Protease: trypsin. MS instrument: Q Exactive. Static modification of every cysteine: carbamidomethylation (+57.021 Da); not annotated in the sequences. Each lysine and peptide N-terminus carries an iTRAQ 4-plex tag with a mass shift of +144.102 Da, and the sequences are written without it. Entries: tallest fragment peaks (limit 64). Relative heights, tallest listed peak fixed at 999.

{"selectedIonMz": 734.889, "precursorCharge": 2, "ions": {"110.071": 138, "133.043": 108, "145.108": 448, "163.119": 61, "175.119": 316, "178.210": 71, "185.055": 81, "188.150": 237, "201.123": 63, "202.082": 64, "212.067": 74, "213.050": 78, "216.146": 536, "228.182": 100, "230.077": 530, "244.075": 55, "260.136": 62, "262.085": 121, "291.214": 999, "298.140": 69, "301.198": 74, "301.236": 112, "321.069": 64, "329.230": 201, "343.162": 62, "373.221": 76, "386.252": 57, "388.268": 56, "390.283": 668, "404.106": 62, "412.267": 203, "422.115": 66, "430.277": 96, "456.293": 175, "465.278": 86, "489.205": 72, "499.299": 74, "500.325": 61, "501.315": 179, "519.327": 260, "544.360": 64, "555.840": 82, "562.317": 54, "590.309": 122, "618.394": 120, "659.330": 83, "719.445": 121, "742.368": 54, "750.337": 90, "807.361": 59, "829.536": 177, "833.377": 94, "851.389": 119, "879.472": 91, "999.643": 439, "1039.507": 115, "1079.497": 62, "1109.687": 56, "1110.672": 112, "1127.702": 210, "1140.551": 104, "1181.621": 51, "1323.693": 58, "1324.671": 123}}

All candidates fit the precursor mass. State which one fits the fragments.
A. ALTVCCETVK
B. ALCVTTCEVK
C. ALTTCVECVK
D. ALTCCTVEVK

Which one? D, ALTCCTVEVK. Tally of matched b and y ions: 8 for A, 7 for B, 8 for C and 15 for D.

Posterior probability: 0.99
Fragment ions: 133.043 imm. C(cam), 145.108 cleaved tag, 188.150 a1, 201.123 int(TV), 216.146 b1, 244.075 int(TC-18), 262.085 int(TC), 291.214 y1, 301.236 a2, 321.069 int(CC), 329.230 b2, 390.283 y2, 404.106 int(TCC-18), 412.267 b3-18, 422.115 int(TCC), 430.277 b3, 501.315 y3-18, 519.327 y3, 562.317 a4, 590.309 b4, 618.394 y4, 719.445 y5, 750.337 b5, 833.377 b6-18, 851.389 b6, 879.472 y6, 1039.507 y7, 1079.497 b8, 1140.551 y8